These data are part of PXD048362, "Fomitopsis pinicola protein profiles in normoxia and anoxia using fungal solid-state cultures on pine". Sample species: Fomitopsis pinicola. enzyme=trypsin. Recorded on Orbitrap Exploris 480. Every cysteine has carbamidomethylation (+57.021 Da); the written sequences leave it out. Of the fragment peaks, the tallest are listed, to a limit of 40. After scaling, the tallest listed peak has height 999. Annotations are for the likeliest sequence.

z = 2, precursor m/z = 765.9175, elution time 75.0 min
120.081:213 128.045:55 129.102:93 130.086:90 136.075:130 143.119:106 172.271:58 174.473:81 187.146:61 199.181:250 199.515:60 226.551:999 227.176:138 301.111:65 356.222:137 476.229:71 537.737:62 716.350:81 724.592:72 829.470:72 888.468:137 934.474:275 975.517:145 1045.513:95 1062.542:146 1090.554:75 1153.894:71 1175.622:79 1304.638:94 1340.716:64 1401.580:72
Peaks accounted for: 934.47 (y9); 199.18 (a2); 120.08 (immonium F); 1062.54 (y10); 227.18 (b2); 356.22 (b3); 1045.51 (y10-NH3); 1304.64 (y12); 1175.62 (y11)
Possible identities:
- LIELQGGAEAFINR, 0.90
Modified residues: none; Calculated mass: 1529.8202 Da; Precursor error: +0.2 ppm; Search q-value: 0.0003; Protein: Glycoside hydrolase family 92 protein (FOMPIDRAFT_62080, S8F5G2); Position in protein: 604-617; Order not shown by the fragments: G6-R14